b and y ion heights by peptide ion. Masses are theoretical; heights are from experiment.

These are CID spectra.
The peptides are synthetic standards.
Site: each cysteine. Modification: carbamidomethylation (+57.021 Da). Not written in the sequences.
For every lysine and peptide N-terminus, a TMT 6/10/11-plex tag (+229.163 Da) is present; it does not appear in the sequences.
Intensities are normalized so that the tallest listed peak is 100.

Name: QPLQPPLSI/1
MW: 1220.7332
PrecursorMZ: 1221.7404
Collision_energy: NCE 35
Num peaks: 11
358.229 7 b1+
429.271 1 y4+
455.282 2 b2+
526.324 33 y5+
568.366 11 b3+
654.382 1 y6+
696.424 100 b4+
793.477 3 b5+
864.519 28 y8+
1003.614 12 b7+
1090.646 14 b8+

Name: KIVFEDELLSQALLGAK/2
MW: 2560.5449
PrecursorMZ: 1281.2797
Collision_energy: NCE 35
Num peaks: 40
376.276 8 y1+
447.313 9 y2+
504.334 40 y3+
587.428 32 b1+
617.418 23 y4+
700.512 20 b2+
716.926 13 b8++
730.502 16 y5+
773.468 10 b9++
799.581 24 b3+
801.540 20 y6+
808.459 2 y13++
816.984 5 b10++
881.014 10 b11++
916.532 40 b12++
929.598 14 y7+
931.527 1 y15++
946.649 17 b4+
973.074 14 b13++
1016.630 43 y8+
1029.616 3 b14++
1058.127 8 b15++
1075.692 26 b5+
1093.646 6 b16++
1129.714 23 y9+
1190.719 100 b6+
1242.798 21 y10+
1319.761 22 b7+
1371.841 73 y11+
1432.845 32 b8+
1486.868 24 y12+
1545.929 47 b9+
1615.910 24 y13+
1632.961 12 b10+
1761.020 17 b11+
1762.979 34 y14+
1832.057 29 b12+
1862.047 24 y15+
1945.141 36 b13+
1975.131 21 y16+

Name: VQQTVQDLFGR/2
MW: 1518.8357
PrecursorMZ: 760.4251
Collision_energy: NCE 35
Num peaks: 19
232.140 1 y2+
329.239 18 b1+
379.209 4 y3+
457.297 19 b2+
492.293 100 y4+
585.356 13 b3+
607.320 7 y5+
686.403 15 b4+
735.378 8 y6+
785.472 21 b5+
834.447 9 y7+
913.530 12 b6+
935.495 14 y8+
1028.557 99 b7+
1063.553 12 y9+
1141.641 14 b8+
1191.612 29 y10+
1288.710 6 b9+
1345.731 7 b10+

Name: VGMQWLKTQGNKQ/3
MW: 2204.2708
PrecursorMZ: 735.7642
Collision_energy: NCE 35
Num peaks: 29
329.239 12 b1+
386.260 9 b2+
504.334 10 y2+
517.301 10 b3+
618.377 11 y3+
631.385 29 y7++
645.359 21 b4+
651.394 38 b7++
675.399 35 y4+
687.927 49 y8++
701.918 32 b8++
765.947 33 b9++
780.967 20 y9++
794.458 6 b10++
803.457 30 y5+
831.438 18 b5+
844.996 14 y10++
851.479 22 b11++
904.505 35 y6+
910.516 10 y11++
939.027 100 y12++
944.523 17 b6+
1030.108 4 b12++
1261.763 6 y7+
1301.780 3 b7+
1374.847 5 y8+
1402.828 1 b8+
1530.887 1 b9+
1820.025 1 y11+

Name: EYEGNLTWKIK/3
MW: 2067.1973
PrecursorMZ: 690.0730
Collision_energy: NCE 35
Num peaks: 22
359.213 35 b1+
376.276 59 y1+
423.812 25 y3++
489.360 67 y2+
516.852 59 y4++
522.276 15 b2+
567.376 36 y5++
623.918 19 y6++
651.319 39 b3+
708.340 8 b4+
709.450 81 y8++
773.971 28 y9++
790.430 73 b9++
822.383 35 b5+
846.618 77 y3+
855.503 100 y10++
935.467 27 b6+
1032.697 23 y4+
1036.515 21 b7+
1133.745 10 y5+
1222.594 3 b8+
1246.829 1 y6+

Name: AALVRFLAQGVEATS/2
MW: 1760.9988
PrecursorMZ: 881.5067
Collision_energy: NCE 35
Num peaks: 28
301.207 3 b1+
372.244 4 b2+
485.328 7 b3+
500.829 1 b7++
536.347 3 b8++
584.397 4 b4+
600.377 10 b9++
628.887 25 b10++
639.346 1 y12++
678.422 27 b11++
691.326 2 y7+
740.498 4 b5+
742.943 82 b12++
762.363 3 y8+
778.462 100 b13++
828.985 42 b14++
887.566 2 b6+
1000.651 14 b7+
1071.688 14 b8+
1178.616 5 y11+
1199.746 12 b9+
1256.768 4 b10+
1277.685 5 y12+
1355.836 11 b11+
1390.769 3 y13+
1461.806 5 y14+
1484.879 4 b12+
1555.916 2 b13+

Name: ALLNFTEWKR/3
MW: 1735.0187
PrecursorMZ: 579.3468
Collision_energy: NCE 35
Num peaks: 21
175.119 11 y1+
301.207 46 b1+
359.732 100 y3++
414.291 71 b2+
424.253 11 y4++
474.777 6 y5++
527.375 31 b3+
532.377 3 y2+
548.311 17 y6++
605.333 17 y7++
641.418 66 b4+
661.875 34 y8++
718.456 71 y3+
781.461 83 b9++
788.487 37 b5+
847.499 6 y4+
889.534 11 b6+
948.546 3 y5+
1018.577 37 b7+
1204.656 3 b8+
1209.658 3 y7+

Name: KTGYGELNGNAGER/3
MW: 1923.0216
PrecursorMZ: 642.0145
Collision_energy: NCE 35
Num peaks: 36
294.218 3 b1++
304.162 1 y2+
344.742 7 b2++
359.167 3 y7++
361.183 4 y3+
373.252 12 b3++
432.220 7 y4+
454.784 20 b4++
483.295 16 b5++
546.263 8 y5+
547.816 100 b6++
587.428 14 b1+
590.273 7 y11++
603.284 30 y6+
604.358 59 b7++
618.784 3 y12++
661.379 38 b8++
669.308 4 y13++
688.476 1 b2+
689.890 14 b9++
717.327 32 y7+
745.497 3 b3+
746.912 54 b10++
782.430 38 b11++
810.941 27 b12++
830.411 24 y8+
875.462 68 b13++
908.561 3 b4+
959.454 4 y9+
965.582 3 b5+
1016.476 16 y10+
1094.625 7 b6+
1179.539 3 y11+
1236.560 3 y12+
1321.752 1 b8+
1337.608 4 y13+